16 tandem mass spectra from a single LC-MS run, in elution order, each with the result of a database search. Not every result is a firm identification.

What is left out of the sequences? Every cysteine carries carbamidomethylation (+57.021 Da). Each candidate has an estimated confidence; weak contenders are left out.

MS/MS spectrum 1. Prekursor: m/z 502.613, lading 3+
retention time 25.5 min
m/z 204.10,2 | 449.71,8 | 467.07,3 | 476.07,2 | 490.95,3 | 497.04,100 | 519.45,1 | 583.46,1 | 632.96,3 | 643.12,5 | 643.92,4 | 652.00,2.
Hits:
1. QLVQHAHFLIN[Deamidated]GK 70%
Peaks accounted for: y2 204.10, parent-H2O+++ 497.04, y11++ 632.96, b11++ 652.00

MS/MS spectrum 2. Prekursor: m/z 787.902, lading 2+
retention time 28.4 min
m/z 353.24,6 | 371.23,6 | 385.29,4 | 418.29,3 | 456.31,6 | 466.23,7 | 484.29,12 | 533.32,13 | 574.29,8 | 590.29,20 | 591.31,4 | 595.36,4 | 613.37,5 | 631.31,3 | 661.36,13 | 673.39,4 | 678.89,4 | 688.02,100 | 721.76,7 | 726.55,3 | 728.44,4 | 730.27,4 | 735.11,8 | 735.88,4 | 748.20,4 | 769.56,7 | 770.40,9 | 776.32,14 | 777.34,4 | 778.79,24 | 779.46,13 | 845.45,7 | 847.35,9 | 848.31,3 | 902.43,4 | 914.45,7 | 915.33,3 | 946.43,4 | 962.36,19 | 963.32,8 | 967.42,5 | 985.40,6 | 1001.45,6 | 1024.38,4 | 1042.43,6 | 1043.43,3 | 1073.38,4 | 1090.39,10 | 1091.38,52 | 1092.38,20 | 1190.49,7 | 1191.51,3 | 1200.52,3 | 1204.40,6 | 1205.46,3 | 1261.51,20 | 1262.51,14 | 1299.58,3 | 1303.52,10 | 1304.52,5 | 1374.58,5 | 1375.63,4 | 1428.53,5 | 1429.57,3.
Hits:
1. TVIGIEDADAGN[Deamidated]GTLK 95%
Order not fixed by the main ion series: T1-V2, G13-L15
Peaks accounted for: b4-H2O 353.24, b4 371.23, y4 418.29, a5 456.31, b5-H2O 466.23, b5 484.29, y5 533.32, y6 590.29, y6 M+1 591.31, b6-H2O 595.36, b6 613.37, y13++ 631.31, y7 661.36, y14++ 688.02, b7 728.44, y8 776.32, y8 M+1 777.34, parent-H2O++ 778.79, y9 847.35, y9 M+1 848.31, b9 914.45, b9 M+1 915.33, y10 962.36, y10 M+1 963.32, b10-H2O 967.42, b10 985.40, b11-H2O 1024.38, b11 1042.43, b11 M+1 1043.43, y11-H2O 1073.38, y11 1091.38, y11 M+1 1092.38, y13 1261.51, y13 M+1 1262.51, y14 1374.58, y14 M+1 1375.63, b15 1428.53, b15 M+1 1429.57

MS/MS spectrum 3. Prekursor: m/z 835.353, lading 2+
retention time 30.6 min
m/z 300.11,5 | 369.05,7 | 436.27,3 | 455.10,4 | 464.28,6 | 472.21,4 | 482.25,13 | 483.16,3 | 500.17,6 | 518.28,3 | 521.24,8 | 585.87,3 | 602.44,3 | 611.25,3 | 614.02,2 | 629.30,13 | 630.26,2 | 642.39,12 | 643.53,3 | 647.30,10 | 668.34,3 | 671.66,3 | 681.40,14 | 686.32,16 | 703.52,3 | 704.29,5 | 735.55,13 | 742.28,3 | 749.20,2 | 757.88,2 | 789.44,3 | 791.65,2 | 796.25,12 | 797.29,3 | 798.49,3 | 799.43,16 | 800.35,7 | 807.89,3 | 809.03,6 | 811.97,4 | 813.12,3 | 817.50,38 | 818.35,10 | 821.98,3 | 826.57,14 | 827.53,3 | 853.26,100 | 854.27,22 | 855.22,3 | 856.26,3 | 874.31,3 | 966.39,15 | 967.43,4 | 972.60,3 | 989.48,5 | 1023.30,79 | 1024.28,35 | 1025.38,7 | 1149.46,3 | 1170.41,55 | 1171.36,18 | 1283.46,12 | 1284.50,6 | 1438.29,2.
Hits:
1. EAGELFGLGN[Deamidated]CCEGR 99%
Order not fixed by the main ion series: E1-A2, G3-E4, C12-R15
Peaks accounted for: b4-H2O 369.05, a5 472.21, b5-H2O 482.25, b5-H2O M+1 483.16, b5 500.17, y4 521.24, y10++ 585.87, b6-H2O 629.30, y11++ 642.39, b6 647.30, y5 681.40, b7-H2O 686.32, b7 704.29, y13++ 735.55, a8 789.44, y6 796.25, y6 M+1 797.29, b8-H2O 799.43, b8-H2O M+1 800.35, b8 817.50, b8 M+1 818.35, parent-H2O++ 826.57, y7 853.26, y7 M+1 854.27, b9 874.31, y8 966.39, y8 M+1 967.43, b10 989.48, y9 1023.30, y9 M+1 1024.28, b11 1149.46, y10 1170.41, y10 M+1 1171.36, y11 1283.46, y11 M+1 1284.50

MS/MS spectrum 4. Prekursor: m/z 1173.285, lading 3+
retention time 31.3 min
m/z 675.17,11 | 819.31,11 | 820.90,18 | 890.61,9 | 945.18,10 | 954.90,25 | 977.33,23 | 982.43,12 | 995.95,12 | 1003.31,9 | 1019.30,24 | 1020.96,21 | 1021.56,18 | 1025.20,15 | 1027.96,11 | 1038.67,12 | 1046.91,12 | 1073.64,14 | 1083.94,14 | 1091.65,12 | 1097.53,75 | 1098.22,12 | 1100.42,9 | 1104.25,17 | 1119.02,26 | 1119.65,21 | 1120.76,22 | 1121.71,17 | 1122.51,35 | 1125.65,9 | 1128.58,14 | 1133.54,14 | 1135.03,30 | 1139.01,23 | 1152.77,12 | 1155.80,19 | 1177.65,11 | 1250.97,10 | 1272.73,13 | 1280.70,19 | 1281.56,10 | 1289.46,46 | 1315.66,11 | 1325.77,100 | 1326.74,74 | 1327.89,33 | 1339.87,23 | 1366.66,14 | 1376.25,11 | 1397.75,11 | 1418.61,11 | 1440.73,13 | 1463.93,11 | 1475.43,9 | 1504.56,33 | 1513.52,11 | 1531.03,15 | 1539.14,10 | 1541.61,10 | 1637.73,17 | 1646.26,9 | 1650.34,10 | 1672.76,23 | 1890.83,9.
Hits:
1. LNPDAGLSATPKDITENPKNLNVQELEAAQLGR with an M+1 precursor 90%
Order not fixed by the main ion series: L1-N2, P3-G6, S8-A9, P11-D13, I14-T15, E16-N17, P18-K19, L21-N22, V23-R33
Peaks accounted for: y18+++ 675.17, y16++ 890.61, b19++ 982.43, y31+++ 1097.53, y20++ 1119.02, b22++ 1152.77, b13 1280.70, b13 M+1 1281.56, y23++ 1289.46, y24++ 1339.87, y26++ 1418.61, y13 1440.73, y27++ 1475.43

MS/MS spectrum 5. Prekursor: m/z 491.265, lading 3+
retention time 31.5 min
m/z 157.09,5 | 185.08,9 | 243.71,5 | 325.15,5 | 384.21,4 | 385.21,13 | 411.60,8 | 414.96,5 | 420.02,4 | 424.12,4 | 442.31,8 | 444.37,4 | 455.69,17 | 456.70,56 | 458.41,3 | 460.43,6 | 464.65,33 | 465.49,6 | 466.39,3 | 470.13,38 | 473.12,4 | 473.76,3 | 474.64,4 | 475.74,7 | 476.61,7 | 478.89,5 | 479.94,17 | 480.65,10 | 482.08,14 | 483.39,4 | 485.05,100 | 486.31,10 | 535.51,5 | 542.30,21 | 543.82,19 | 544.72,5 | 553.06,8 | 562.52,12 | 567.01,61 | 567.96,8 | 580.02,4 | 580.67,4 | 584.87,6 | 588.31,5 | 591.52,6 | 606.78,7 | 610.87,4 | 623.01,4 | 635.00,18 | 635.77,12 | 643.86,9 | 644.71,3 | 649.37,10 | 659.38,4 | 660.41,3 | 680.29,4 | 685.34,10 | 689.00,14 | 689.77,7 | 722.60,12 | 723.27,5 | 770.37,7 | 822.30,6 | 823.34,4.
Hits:
1. AIAQGFAYYTPIR with an M+1 precursor 99%
Order not fixed by the main ion series: A1-I2, A3-Q4, G5-F6, P11-R13
Peaks accounted for: b2 185.08, b4 384.21, y3 385.21, b8++ 411.60, y7++ 442.31, parent-H2O+++ 485.05, y4 486.31, b10++ 543.82, b6 588.31, y11-H2O++ 635.00, y11++ 643.86, y5 649.37, b7 659.38, b8 822.30, b8 M+1 823.34

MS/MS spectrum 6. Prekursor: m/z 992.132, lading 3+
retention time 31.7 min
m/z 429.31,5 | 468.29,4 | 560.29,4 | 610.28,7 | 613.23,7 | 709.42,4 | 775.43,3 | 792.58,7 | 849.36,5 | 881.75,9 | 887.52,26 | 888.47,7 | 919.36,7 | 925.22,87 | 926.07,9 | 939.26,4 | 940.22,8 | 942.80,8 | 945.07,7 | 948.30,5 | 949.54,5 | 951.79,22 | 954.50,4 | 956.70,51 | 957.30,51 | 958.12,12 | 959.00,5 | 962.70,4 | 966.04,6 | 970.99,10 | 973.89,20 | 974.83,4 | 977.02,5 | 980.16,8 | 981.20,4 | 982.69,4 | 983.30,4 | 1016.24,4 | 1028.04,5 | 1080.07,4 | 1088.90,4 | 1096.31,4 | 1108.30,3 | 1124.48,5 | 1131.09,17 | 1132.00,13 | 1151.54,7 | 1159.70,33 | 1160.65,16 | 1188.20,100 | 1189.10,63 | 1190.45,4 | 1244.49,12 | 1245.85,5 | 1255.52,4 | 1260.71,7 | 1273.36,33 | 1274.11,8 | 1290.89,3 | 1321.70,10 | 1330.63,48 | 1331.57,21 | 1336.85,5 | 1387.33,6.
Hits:
1. LSIN[Deamidated]GIGGPCTSYELADKDNSAVAFCGR with an M+1 precursor 90%
Order not fixed by the main ion series: L1-S2, P9-T11, S12-A22, A24-R28
Peaks accounted for: b4 429.31, b5-H2O 468.29, y5 610.28, y6 709.42, y25+++ 887.52, y26+++ 925.22, y17++ 951.79, y20++ 1131.09, y21++ 1159.70, y22++ 1188.20, y23++ 1244.49, y24++ 1273.36, y25++ 1330.63, y26++ 1387.33

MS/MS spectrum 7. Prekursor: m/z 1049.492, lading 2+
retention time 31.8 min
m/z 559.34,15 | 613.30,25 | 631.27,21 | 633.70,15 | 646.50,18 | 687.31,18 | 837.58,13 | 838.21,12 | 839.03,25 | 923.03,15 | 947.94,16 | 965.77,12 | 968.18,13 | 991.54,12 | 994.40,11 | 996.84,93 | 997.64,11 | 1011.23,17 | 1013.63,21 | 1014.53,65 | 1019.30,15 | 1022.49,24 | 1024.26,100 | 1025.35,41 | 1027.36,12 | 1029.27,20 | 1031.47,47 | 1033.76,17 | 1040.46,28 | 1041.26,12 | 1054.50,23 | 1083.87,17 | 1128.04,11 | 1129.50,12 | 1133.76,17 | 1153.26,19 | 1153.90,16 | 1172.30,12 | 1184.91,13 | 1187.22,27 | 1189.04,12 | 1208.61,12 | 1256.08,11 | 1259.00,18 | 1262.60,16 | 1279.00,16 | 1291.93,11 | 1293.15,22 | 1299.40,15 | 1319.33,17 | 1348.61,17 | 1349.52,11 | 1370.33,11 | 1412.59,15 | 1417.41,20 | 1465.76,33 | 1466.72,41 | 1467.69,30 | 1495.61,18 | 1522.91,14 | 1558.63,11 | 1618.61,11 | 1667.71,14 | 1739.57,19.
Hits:
1. TAEENGFSEGQ[Deamidated]FIQVTSPR 65%
Peaks accounted for: y5 559.34, y6 687.31, b10 1022.49, parent-H2O++ 1040.46, y10 1133.76, y11 1262.60, y15 1667.71, b16 1739.57

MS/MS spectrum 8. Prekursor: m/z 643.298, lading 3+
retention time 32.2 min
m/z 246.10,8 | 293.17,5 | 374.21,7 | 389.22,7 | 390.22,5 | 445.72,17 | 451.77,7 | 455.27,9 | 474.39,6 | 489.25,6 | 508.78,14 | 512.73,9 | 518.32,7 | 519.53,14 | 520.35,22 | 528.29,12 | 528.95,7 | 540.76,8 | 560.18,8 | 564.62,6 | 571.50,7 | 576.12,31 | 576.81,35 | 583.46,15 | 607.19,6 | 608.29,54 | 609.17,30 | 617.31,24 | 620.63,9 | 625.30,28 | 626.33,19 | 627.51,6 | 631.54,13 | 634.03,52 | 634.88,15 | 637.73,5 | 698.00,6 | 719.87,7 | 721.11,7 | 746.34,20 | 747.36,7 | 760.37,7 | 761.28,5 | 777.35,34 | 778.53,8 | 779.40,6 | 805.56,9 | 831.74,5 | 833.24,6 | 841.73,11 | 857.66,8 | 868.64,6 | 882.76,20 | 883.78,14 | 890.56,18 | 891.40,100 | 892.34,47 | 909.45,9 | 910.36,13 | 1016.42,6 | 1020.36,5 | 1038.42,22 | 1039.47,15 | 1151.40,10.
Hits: unidentified

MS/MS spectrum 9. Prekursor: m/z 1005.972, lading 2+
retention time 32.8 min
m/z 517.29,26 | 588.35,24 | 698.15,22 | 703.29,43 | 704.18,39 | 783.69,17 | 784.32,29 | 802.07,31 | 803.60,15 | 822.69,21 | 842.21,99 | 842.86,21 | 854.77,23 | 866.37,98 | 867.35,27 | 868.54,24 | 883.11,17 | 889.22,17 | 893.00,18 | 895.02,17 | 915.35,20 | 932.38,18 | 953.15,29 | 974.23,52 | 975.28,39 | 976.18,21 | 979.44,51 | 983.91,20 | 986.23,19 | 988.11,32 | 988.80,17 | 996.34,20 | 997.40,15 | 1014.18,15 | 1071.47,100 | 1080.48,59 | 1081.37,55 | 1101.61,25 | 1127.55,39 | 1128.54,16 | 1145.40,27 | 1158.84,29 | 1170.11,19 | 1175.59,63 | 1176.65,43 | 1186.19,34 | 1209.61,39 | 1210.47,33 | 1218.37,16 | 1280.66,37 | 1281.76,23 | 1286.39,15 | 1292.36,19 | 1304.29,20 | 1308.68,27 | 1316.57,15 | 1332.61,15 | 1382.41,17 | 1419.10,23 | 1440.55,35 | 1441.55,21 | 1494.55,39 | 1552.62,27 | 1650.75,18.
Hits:
1. LDVDQCAETIYN[Deamidated]AGVDVK 98%
Order not fixed by the main ion series: L1-V3, D4-Q5, G14-V15, D16-K18
Peaks accounted for: y5 517.29, y6 588.35, y7 703.29, b7-H2O 784.32, y15++ 842.21, y8 866.37, y8 M+1 867.35, y9 979.44, y10 1080.48, b10 1145.40, y11 1209.61, y11 M+1 1210.47, y12 1280.66, y12 M+1 1281.76, y13 1440.55, y13 M+1 1441.55, b13 1494.55, b15 1650.75

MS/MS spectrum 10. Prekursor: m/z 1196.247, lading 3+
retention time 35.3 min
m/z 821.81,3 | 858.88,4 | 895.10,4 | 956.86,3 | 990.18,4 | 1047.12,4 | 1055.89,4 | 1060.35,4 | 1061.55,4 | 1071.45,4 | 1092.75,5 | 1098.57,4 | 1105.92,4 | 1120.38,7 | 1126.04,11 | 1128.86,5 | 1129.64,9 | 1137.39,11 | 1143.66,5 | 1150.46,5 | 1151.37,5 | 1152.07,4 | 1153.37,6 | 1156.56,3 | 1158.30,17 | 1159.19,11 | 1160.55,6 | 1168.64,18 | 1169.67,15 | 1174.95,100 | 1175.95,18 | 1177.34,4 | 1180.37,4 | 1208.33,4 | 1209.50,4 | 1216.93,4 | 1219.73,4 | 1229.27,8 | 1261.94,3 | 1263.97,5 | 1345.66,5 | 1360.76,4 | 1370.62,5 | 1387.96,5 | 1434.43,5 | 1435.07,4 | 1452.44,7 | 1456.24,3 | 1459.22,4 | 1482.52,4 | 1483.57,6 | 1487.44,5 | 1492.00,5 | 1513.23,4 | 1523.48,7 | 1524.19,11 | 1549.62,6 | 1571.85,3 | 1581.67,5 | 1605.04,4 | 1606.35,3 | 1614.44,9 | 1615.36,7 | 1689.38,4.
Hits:
1. LPTNDAAECEVIKEEVAGLSDHM[Oxidation]NVEVMEIVK with an M+1 precursor 70%
2. LPTNDAAECEVIKEEVAGLSDHMNVEVM[Oxidation]EIVK with an M+1 precursor 5%
The doubt is over which residue is modified.
Peaks accounted for (best match): y30+++ 1126.04, y20++ 1137.39, y31+++ 1158.30, y25++ 1452.44, b29++ 1614.44

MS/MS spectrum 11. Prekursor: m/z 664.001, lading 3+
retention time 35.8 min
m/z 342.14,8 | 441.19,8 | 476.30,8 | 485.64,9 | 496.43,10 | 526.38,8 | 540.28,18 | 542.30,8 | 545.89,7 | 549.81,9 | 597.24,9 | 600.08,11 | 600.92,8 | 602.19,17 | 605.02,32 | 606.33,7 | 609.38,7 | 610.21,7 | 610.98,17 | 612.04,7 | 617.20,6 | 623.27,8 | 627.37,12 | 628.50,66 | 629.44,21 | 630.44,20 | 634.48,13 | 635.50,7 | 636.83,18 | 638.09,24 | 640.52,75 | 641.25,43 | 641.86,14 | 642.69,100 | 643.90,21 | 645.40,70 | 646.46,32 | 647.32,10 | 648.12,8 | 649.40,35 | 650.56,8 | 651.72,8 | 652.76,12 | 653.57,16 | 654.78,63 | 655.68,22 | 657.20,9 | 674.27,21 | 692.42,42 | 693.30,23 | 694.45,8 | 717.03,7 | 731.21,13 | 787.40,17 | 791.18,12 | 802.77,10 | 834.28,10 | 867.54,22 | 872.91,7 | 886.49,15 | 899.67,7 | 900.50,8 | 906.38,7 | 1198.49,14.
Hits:
1. VLELFEPAAIDVSDEDAR with an M+1 precursor 90%
Order not fixed by the main ion series: V1-E3, L4-F5, P7-A8, D14-R18
Peaks accounted for: b3 342.14, b9++ 485.64, b10++ 542.30, y10++ 545.89, b11++ 600.08, b5 602.19, y5 605.02, b12-H2O++ 640.52, b12++ 649.40, y6 or b13++ 692.42, b6 731.21, y7 791.18, y8 906.38, b11 1198.49

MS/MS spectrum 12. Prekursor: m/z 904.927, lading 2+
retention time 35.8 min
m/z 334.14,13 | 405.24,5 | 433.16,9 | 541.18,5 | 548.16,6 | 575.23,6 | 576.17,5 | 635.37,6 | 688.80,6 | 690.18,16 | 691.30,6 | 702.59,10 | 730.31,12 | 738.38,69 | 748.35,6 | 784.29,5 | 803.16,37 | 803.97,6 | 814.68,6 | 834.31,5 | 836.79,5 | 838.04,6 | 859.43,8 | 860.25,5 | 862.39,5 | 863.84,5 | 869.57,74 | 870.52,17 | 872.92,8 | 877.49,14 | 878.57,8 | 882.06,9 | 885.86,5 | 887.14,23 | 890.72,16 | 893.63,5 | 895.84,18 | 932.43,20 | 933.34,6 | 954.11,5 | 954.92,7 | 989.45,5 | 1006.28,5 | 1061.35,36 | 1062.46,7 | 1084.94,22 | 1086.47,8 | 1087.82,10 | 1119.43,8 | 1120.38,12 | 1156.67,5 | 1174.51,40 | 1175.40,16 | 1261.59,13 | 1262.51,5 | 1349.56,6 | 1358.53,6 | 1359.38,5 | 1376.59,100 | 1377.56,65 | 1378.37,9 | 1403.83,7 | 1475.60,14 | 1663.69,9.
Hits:
1. GFEVN[Deamidated]SLEELDDALEK 99%
Order not fixed by the main ion series: G1-E3, A13-K16
Peaks accounted for: b3 334.14, a4 405.24, b4 433.16, b5 548.16, y5 575.23, b6 635.37, y12++ 688.80, y6 690.18, y6 M+1 691.30, b7-H2O 730.31, y13++ 738.38, b7 748.35, y7 or y14++ 803.16, b8-H2O 859.43, b8 877.49, b8 M+1 878.57, parent-H2O++ 895.84, y8 932.43, y8 M+1 933.34, b9-NH3 989.45, b9 1006.28, y9 1061.35, y9 M+1 1062.46, b10 1119.43, y10-H2O 1156.67, y10 1174.51, y10 M+1 1175.40, y11 1261.59, y11 M+1 1262.51, b12 1349.56, y12-H2O 1358.53, y12-H2O M+1 1359.38, y12 1376.59, y12 M+1 1377.56, y13 1475.60

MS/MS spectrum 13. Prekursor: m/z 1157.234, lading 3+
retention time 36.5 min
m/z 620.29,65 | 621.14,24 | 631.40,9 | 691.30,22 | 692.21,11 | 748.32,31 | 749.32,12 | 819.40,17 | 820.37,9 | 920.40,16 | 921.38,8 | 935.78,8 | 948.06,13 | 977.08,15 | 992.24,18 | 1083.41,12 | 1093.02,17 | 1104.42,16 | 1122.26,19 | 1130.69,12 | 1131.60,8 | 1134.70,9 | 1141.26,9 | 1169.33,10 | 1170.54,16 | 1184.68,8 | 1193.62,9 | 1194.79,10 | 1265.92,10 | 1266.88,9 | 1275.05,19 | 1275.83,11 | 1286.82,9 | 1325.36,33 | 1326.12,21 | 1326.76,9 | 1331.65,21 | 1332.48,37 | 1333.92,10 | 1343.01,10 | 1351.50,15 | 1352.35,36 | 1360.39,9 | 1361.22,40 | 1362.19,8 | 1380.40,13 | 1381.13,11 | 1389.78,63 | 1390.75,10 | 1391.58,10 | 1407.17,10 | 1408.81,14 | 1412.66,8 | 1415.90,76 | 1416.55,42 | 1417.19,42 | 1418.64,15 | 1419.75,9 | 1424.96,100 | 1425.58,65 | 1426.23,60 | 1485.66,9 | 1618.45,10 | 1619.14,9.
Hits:
1. DLETM[Oxidation]NALVDPNKAEIVLSDISYTAGAPSSDSK with an M+2 precursor 80%
Peaks accounted for: y6 620.29, y6 M+1 621.14, y7 691.30, y7 M+1 692.21, y8 748.32, y8 M+1 749.32, y9 819.40, y9 M+1 820.37, y10 920.40, y10 M+1 921.38, b17++ 935.78, b18++ 992.24, y11 1083.41, b20++ 1093.02, y12 1170.54, b24++ 1325.36, b26-H2O++ 1380.40, b27-H2O++ 1415.90, b27++ 1424.96, y15 1485.66

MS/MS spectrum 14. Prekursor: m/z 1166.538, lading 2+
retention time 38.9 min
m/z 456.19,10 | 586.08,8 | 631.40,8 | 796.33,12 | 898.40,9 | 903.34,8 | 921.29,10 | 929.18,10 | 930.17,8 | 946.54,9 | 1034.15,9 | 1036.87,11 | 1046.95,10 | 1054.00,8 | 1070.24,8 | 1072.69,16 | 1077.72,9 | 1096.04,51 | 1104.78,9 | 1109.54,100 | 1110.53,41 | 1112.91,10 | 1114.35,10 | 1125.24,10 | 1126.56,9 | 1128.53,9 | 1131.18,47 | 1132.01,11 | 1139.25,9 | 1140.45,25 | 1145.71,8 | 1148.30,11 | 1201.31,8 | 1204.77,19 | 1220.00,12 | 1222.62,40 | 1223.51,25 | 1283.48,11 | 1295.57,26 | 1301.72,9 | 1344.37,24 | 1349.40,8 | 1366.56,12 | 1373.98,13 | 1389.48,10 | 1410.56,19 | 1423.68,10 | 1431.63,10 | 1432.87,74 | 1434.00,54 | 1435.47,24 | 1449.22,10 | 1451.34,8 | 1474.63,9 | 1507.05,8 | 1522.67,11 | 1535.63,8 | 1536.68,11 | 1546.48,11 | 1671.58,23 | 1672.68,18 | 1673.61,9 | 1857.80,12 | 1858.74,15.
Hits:
1. ICTVWGGFDGEPDTPLEYFK with an M+1 precursor 90%
Order not fixed by the main ion series: I1-V4, G6-F8, G10-E11, P12-T14, P15-L16, E17-K20
Peaks accounted for: b4-H2O 456.19, y4 586.08, y6 796.33, b8-H2O 903.34, b8 921.29, y9 1109.54, y9 M+1 1110.53, b11 1222.62, b11 M+1 1223.51, y11 1295.57, y12 1410.56, b14 1535.63, y15 1671.58, y15 M+1 1672.68, y16 1857.80, y16 M+1 1858.74

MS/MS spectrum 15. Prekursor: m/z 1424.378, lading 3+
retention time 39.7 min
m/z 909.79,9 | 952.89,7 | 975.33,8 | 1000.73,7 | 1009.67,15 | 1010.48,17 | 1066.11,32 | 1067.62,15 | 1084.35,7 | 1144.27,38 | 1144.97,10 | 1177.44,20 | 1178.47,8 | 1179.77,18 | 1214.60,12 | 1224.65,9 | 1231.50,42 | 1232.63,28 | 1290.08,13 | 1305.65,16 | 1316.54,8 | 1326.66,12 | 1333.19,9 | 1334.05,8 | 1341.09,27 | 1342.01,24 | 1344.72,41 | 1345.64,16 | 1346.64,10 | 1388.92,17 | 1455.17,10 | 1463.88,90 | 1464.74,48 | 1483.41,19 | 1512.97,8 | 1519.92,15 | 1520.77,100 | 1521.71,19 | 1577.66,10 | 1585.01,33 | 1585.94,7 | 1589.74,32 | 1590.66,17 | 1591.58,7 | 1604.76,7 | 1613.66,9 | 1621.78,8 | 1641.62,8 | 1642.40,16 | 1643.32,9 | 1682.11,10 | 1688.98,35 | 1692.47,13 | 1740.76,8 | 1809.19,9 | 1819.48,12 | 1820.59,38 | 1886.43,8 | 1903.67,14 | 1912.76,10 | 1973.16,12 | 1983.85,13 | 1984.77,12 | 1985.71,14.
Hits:
1. IPYGNTELTLELPDEQVAGVLNSNIGNLQSDQTEDDIVR with an M+1 precursor 90%
Order not fixed by the main ion series: I1-T9, P13-V17, G19-V20, S23-I25, G26-L28, S30-D31, Q32-R39
Peaks accounted for: y17++ 952.89, y8 975.33, y18++ 1009.67, y19++ 1066.11, y21++ 1144.27, y10 1177.44, y10 M+1 1178.47, y22++ 1179.77, b11-NH3 1214.60, b11 1231.50, b11 M+1 1232.63, y11 1305.65, b12-H2O 1326.66, b25++ 1341.09, b12 1344.72, b12 M+1 1345.64, y27++ 1463.88, b28++ 1483.41, y29++ 1585.01, y14 1589.74, y14 M+1 1590.66, y30++ 1641.62, y17 1903.67, b17 1912.76, b18 1983.85, b18 M+1 1984.77

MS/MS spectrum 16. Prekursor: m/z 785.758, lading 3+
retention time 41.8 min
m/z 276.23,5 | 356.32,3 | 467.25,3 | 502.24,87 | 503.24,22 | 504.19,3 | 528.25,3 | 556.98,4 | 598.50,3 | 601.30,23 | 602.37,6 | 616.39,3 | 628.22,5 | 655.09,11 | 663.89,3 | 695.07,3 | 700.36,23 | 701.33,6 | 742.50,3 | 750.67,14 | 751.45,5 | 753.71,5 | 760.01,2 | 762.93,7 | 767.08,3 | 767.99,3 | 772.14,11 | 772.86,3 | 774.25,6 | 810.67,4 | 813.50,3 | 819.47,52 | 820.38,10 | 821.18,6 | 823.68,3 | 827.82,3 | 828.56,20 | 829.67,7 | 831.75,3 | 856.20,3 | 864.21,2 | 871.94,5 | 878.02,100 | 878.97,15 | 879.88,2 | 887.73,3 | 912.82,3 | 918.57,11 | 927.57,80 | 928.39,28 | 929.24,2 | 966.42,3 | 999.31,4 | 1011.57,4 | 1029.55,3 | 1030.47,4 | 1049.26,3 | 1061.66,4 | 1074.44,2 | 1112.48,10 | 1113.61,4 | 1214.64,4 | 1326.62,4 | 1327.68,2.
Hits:
1. IQN[Deamidated]SAIEELITLDTLVVPEEK 55%
2. IQ[Deamidated]NSAIEELITLDTLVVPEEK 25%
The doubt is over which residue is modified.
Peaks accounted for (best match): y2 276.23, y4 502.24, y4 M+1 503.24, y5 601.30, y5 M+1 602.37, b6 628.22, b12-H2O++ 655.09, b12++ 663.89, y6 700.36, y6 M+1 701.33, b14++ 772.14, y7 813.50, b15-H2O++ 819.47, b15++ 828.56, b16++ 878.02, b17-H2O++ 918.57, b17++ 927.57, y9-H2O 1011.57, y9 1029.55, b10 1112.48, b10 M+1 1113.61, b12 1326.62, b12 M+1 1327.68

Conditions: The sample under study is from Eubacterium limosum. The sample: strain: ATCC 8486; genome: CP019962.1; material: cells; treatment: gamma-butyrobetaine as growth substrate; dose: 50 mM; medium: defined anaerobic low salt medium. Proteins were cut into peptides with trypsin. Analysis was carried out on Orbitrap Fusion. Fragments were measured at unit resolution, so match them within 0.5 m/z.